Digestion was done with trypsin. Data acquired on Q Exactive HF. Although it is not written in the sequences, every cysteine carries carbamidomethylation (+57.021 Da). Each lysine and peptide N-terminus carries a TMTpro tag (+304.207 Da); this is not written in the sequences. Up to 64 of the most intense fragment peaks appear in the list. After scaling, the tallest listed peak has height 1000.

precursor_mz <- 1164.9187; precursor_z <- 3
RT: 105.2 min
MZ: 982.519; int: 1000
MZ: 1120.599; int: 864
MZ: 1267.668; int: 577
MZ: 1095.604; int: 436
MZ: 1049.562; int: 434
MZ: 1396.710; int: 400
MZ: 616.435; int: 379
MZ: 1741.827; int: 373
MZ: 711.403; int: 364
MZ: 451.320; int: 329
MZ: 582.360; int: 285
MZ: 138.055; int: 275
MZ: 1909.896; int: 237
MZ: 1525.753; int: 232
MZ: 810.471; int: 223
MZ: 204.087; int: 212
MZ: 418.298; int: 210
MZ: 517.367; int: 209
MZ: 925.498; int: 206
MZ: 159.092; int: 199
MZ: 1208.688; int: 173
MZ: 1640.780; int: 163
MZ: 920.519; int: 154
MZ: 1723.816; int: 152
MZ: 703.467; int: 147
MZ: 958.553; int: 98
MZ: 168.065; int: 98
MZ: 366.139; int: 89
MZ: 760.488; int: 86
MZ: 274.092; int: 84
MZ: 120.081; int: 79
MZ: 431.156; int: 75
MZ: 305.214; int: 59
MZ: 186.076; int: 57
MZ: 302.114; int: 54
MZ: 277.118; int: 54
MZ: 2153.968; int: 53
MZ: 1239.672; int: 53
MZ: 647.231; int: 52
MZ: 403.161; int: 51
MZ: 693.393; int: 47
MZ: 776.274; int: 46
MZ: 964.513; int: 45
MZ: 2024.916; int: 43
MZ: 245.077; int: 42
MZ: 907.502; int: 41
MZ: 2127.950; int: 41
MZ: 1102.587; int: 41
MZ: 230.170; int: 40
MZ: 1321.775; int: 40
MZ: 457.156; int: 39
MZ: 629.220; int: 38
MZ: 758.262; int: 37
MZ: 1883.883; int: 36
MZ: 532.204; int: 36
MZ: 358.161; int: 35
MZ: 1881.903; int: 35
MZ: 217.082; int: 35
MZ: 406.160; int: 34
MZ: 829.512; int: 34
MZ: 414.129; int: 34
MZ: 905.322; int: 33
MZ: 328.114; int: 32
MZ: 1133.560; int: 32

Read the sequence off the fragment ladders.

At charge 3+, a precursor m/z of 1164.9187 gives a neutral mass of 3491.734 Da.

The y-ion series, read from the C-terminus, with a start of 19.018 (water plus a proton):
y1 451.320: +432.302 = K(+304.21)
y2 582.360: +131.040 = M
y3 711.403: +129.043 = E
y4 810.471: +99.068 = V
y5 925.498: +115.027 = D
y6 982.519: +57.021 = G
y7 1095.604: +113.085 = L/I
y8 1208.688: +113.084 = L/I
y9 1321.775: +113.087 = L/I
Step from the final y ion to the whole peptide (MH+): 2170.97 = an unread stretch

b series | from N-terminus | start H+ (1.007):
b1 418.298: +417.291 = L/I with the terminal +304.21
b2 517.367: +99.069 = V
b3 616.435: +99.068 = V
b4 703.467: +87.032 = S
b5 760.488: +57.021 = G
b6 920.519: +160.031 = C(+57.02)
b7 1049.562: +129.043 = E
b8 1120.599: +71.037 = A
b9 1267.668: +147.069 = F
b10 1396.710: +129.042 = E
b11 1525.753: +129.043 = E
b12 1640.780: +115.027 = D
b13 1741.827: +101.047 = T

Given the precursor mass, the b ion at 1741.827 and the y ion at 1321.775 break bonds that are 430.15 apart: an unread stretch

Together the steps give LVVSGCEAFEEDT<430.15>LLLGDVEMK, with each open stretch written as its mass. Mass does not tell L from I, so L stands for either.

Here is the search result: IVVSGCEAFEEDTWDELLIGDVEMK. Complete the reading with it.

Gap 430.15 -> WDE (430.149)
Total: 3491.734 Da calculated, 3491.734 Da from the precursor.

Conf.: 0.99
Peak labels:
m/z 120.081: imm F
m/z 159.092: imm W
m/z 217.082: internal DT
m/z 245.077: internal ED
m/z 277.118: internal FE
m/z 302.114: internal WD
m/z 305.214: tag ion
m/z 358.161: internal DEL
m/z 403.161: internal DTW
m/z 406.160: internal FEE
m/z 418.298: b1
m/z 431.156: internal WDE
m/z 451.320: y1
m/z 517.367: b2
m/z 532.204: internal EDTW
m/z 582.360: y2
m/z 616.435: b3
m/z 693.393: y3-H2O
m/z 703.467: b4
m/z 711.403: y3
m/z 760.488: b5
m/z 810.471: y4
m/z 920.519: b6
m/z 925.498: y5
m/z 964.513: y6-H2O
m/z 982.519: y6
m/z 1049.562: b7
m/z 1095.604: y7
m/z 1102.587: b8-H2O
m/z 1120.599: b8
m/z 1208.688: y8
m/z 1239.672: a9
m/z 1267.668: b9
m/z 1321.775: y9
m/z 1396.710: b10
m/z 1525.753: b11
m/z 1640.780: b12
m/z 1723.816: b13-H2O
m/z 1741.827: b13
m/z 1909.896: b14-H2O
m/z 2024.916: b15-H2O
m/z 2153.968: b16-H2O